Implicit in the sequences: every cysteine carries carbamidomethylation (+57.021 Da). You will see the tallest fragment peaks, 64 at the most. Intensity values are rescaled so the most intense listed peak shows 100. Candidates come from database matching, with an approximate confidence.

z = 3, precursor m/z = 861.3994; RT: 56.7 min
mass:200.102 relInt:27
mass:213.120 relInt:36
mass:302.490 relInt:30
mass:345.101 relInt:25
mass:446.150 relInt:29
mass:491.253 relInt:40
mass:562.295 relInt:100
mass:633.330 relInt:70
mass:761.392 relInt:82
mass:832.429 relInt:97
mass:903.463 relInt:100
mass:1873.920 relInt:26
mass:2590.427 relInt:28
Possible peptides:
* GDGDTIATTDTTTETAQAAQAATTNR (prob. 90%)
Modifications: none
Calculated mass: 2581.1740 Da
Intensity explained: 83%
Peptide ends: one end was not made by the enzyme
Order taken from the database: G1-D4, I6-Q17, T23-R26
Peak labels:
ion	m/z
y5	562.295
y9	903.463
y8	832.429
y7	761.392
y6	633.330
y4	491.253
b5	446.150
internal-AQ	200.102
b4	345.101

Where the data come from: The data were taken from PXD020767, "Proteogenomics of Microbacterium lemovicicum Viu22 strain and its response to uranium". Source organism: Microbacterium sp. LEw-1055. Recorded for this sample: strain: Viu22. Digest: trypsin. The mass spectrometer used for acquisition was Q Exactive HF.